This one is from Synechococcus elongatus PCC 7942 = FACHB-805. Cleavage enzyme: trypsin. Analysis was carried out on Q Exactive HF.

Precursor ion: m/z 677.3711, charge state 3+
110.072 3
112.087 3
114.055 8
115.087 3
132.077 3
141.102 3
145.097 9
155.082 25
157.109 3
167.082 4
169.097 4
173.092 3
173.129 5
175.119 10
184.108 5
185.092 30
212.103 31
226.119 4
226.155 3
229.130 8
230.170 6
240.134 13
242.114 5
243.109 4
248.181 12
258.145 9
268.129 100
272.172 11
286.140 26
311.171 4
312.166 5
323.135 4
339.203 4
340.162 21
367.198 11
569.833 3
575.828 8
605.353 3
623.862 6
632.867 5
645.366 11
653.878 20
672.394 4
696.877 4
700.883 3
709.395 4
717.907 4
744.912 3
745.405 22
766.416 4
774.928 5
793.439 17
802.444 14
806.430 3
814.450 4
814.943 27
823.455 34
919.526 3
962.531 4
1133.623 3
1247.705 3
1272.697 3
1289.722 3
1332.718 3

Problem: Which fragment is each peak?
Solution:
175.119 → y1 +R
272.172 → y2 +P
672.394 → y5 +PFR
569.833 → y10²⁺
605.353 → y11²⁺ +A
653.878 → y12²⁺ +P
717.907 → y13²⁺ +Q
774.928 → y14²⁺ +N
823.455 → y15²⁺ +P
114.055 → b1 +(+42.01)-A
185.092 → b2 +A
286.140 → b3 +T
157.109 → y1-H2O
1289.722 → y12-NH3
645.366 → y12-NH3²⁺
709.395 → y13-NH3²⁺
766.416 → y14-NH3²⁺
814.943 → y15-NH3²⁺
167.082 → b2-H2O
268.129 → b3-H2O
367.198 → b4-H2O
258.145 → a3
141.102 → int(PA-CO)
145.097 → int(AT-CO)
155.082 → int(AT-H2O)
169.097 → int(PA)
173.092 → int(AT)
184.108 → int(PN-CO)
212.103 → int(PN)
226.119 → int(QP)
240.134 → int(PAA)
243.109 → int(NQ)
311.171 → int(VPN)
340.162 → int(PNQ)
112.087 → imm(R-NH3)

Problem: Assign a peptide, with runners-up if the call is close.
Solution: (+42.01)-AATVPNQPAAAPARPFRPR
How sure: secure, 99%
Close rivals: nothing close